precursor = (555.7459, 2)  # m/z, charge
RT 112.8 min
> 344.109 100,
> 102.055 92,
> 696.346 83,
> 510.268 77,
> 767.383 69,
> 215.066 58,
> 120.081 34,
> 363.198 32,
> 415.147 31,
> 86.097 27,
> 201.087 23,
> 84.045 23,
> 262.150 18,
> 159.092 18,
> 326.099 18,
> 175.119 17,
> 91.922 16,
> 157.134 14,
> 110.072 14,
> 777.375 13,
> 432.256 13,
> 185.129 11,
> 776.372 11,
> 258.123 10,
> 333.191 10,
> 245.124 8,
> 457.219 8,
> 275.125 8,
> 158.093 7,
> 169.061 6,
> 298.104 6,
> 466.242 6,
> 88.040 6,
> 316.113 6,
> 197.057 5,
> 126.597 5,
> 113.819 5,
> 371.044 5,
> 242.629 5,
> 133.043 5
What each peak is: {"immonium E-H2O": 84.05, "immonium D": 88.04, "immonium E": 102.06, "immonium F": 120.08, "y(1)-NH3": 158.09, "immonium W": 159.09, "y(1)": 175.12, "b(2)-H2O": 197.06, "int AE": 201.09, "b(2)": 215.07, "y(2)-NH3": 245.12, "int AW": 258.12, "y(2)": 262.15, "a(3)": 316.11, "b(3)-H2O": 326.10, "b(3)": 344.11, "y(3)": 363.20, "b(4)": 415.15, "y(4)": 510.27, "y(5)": 696.35, "y(6)": 767.38}
Likeliest peptide: (fo)-DAEAWFTSR
Confidence: 85%
Alternative assignments: none in contention
PTMs: formylation on the N-terminus
Chemical formula: C49H67N13O17
Calculated mass: 1109.4778 Da
Error: -0.5 ppm
Share of listed intensity explained: 79%
Cleavages seen: 7 of 8
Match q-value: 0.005
From protein: Keratin, type I cytoskeletal 19 (KRT19, P08727)
Protein positions: 266-274
Taxon: Homo sapiens
Residues the ladder does not order: D1-A2

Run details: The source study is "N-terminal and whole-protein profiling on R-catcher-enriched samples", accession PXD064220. The sample derives from Homo sapiens. Cleaved with trypsin. Note that the data were acquired on Q Exactive with HCD fragmentation.